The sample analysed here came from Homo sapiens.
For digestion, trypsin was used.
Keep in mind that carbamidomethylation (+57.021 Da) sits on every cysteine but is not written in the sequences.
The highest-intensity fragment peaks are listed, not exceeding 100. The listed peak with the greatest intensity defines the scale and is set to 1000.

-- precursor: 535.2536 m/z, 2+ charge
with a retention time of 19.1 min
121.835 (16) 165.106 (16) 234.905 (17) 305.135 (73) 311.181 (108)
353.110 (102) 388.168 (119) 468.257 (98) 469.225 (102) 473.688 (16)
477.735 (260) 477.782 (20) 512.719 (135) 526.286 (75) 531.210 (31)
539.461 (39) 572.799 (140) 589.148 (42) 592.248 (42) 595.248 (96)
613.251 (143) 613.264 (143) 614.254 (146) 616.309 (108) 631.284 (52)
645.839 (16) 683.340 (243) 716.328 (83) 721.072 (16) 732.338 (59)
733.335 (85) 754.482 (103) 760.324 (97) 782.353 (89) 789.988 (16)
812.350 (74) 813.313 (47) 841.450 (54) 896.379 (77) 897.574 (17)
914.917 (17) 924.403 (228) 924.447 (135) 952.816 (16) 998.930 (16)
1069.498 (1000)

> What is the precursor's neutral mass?
1068.493 Da = 2 × (m/z − 1.00728).

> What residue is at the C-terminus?
Lysine (K).

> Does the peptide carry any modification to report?
The answer is no.

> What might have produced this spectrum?
DRDPEFYK
Assignment confidence: high

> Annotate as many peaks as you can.
469.225 → y7-NH3²⁺
477.735 → y7²⁺
595.248 → b5-H2O
613.264 → b5
683.340 → y5
760.324 → b6
1069.498 → parent